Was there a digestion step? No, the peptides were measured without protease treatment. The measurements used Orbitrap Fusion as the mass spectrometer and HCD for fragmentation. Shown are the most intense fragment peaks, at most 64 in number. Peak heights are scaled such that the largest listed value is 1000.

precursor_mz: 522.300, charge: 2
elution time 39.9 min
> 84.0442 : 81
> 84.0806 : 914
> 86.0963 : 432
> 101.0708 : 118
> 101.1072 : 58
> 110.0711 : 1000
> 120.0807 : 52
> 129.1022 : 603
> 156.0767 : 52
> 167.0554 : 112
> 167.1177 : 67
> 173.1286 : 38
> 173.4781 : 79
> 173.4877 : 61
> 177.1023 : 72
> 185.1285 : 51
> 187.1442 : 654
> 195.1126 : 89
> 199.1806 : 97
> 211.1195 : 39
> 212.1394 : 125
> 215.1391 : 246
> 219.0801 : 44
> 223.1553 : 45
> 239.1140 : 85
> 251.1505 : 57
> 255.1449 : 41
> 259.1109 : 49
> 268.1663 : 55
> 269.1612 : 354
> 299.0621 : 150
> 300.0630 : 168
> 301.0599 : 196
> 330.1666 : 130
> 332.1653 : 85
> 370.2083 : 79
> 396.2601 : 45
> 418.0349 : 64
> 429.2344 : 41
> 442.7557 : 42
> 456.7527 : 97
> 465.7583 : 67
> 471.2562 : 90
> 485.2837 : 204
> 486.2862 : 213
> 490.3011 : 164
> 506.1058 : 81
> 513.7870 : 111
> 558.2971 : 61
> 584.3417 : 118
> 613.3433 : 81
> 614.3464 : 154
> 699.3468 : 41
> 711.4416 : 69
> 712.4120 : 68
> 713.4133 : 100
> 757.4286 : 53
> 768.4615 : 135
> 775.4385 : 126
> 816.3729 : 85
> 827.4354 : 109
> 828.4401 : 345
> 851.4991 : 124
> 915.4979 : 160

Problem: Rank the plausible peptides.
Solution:
#1 KM[Oxidation]AIITTHL	99%

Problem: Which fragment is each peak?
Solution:
269.1612  y2
370.2083  y3
471.2562  y4
584.3417  y5
768.4615  y7
915.4979  y8
775.4385  b7
456.7527  b8²⁺
251.1505  y2-H2O
851.4991  y8-CH4SO
212.1394  b2-CH4SO
259.1109  b2-NH3
396.2601  b4-CH4SO
711.4416  b7-CH4SO
757.4286  b7-H2O
101.1072  a1
490.3011  prec-CH4SO²⁺
513.7870  prec-NH3²⁺
332.1653  int M[Oxidation]AI
84.0806  imm(K-NH3)
86.0963  imm(L/I)
110.0711  imm(H)
Probably mixed in: TLDVQPNRV (2+), giving b2 215.1391, b3 330.1666, b4 429.2344, y4 485.2837, y5 613.3433, y6 712.4120, y7 827.4354